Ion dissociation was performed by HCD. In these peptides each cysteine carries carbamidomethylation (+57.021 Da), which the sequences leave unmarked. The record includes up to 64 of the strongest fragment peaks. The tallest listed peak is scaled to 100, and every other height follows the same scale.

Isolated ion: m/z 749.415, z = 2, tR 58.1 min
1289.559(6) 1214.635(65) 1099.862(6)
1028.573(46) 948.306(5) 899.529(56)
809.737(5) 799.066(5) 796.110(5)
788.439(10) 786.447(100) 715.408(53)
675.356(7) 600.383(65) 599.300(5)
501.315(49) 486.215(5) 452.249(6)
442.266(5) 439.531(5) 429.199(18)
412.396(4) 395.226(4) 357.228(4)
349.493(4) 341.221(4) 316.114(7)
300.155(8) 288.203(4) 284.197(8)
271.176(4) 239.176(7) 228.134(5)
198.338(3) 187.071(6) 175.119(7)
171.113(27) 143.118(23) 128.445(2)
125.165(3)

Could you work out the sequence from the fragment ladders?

The neutral mass is 1496.815 Da for the 2+ precursor at m/z 749.415.

The y series goes from the C-terminus, and its starting value is water plus a proton (19.018):
y1 175.119: +156.101 = R
y2 288.203: +113.084 = L/I
y 501.315: +213.112 = a gap that could be G + R, or N + V
y 600.383: +99.068 = V
y 715.408: +115.025 = D
y 786.447: +71.039 = A
y 899.529: +113.082 = L/I
y 1028.573: +129.044 = E
y 1214.635: +186.062 = a gap that could be W, or A + D, or E + G
Last y -> MH+ (whole peptide): 283.19 = a stretch of undetermined residues

b series read N-terminus first; origin at a proton (1.007):
b2 171.113: +170.106 = a gap that could be A + V, or G + L/I
b3 284.197: +113.084 = L/I
b4 341.221: +57.024 = G
b6 599.300: +258.079 = a gap consistent with E + E

From b 341.221, y 1028.573 and the neutral mass: 129.04 = E

That gives <gap 170.106>LGEELADV<gap 213.112>LR; these steps do not settle the rest. I and L are not distinguished.

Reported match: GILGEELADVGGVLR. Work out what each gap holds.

GI weighs 170.106, for the gap of 170.106.
GGV weighs 213.111, for the gap of 213.112.
The peptide's calculated mass is 1496.820 Da.

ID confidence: near certain
Labelled peaks: 786.447 (y8) | 600.383 (y6) | 1214.635 (y12) | 899.529 (y9) | 715.408 (y7) | 501.315 (y5) | 1028.573 (y10) | 171.113 (b2) | 143.118 (a2) | 429.199 (int. LGEE) | 300.155 (int. LGE) | 284.197 (b3) | 316.114 (int. GEE) | 175.119 (y1) | 187.071 (int. GE) | 452.249 (b5-18) | 599.300 (b6) | 288.203 (y2) | 341.221 (b4) | 271.176 (y2-17)